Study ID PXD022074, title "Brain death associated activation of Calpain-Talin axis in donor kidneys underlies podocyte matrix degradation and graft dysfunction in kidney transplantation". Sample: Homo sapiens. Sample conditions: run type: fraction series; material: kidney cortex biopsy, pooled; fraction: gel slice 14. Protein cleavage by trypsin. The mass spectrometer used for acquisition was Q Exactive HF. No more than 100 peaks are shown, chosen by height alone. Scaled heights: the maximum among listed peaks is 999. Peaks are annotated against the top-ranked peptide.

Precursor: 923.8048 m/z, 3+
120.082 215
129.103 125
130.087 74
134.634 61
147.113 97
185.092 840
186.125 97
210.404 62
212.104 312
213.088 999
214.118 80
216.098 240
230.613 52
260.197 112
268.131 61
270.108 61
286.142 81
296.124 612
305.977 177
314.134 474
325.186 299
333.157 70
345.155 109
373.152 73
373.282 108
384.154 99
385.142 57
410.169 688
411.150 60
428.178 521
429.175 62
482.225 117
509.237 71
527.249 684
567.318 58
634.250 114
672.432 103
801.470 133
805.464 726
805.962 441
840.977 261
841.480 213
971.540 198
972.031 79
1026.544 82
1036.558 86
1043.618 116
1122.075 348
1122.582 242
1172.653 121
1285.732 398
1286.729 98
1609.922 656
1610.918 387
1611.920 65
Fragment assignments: 147.113: y1, 260.197: y2, 373.282: y3, 672.432: y6, 801.470: y7, 1043.618: y9, 1172.653: y10, 1285.732: y11, 1609.922: y14, 805.464: y14^2, 840.977: y15^2, 971.540: y18^2, 1122.075: y21^2, 213.088: b2, 314.134: b3, 428.178: b4, 527.249: b5, 129.103: y1-H2O, 130.087: y1-NH3, 296.124: b3-H2O, 410.169: b4-H2O, 411.150: b4-NH3, 509.237: b5-H2O, 185.092: a2, 286.142: a3, 186.125: internal NV-CO, 212.104: internal PN, 214.118: internal NV, 216.098: internal TN, 325.186: internal PNI, 333.157: internal GGFA, 567.318: internal PNILE, 120.082: imm F, 805.962: y14^2 iso1, 841.480: y15^2 iso1, 1122.582: y21^2 iso1, 1286.729: y11 iso1, 1610.918: y14 iso1, 1611.920: y14 iso2
Top candidate: (+26)-DATNVGDEGGFAPNILENKEGLELLK
Match confidence: fairly high
Mass error: +2.1 ppm; Explained intensity: 89%; Bond coverage: 15 of 25; Protein: Alpha-enolase (ENO1, P06733); Order not fixed by the main ion series: D1-A2, G6-E8, G9-F11, P13-I15, N18-K19, G21-E23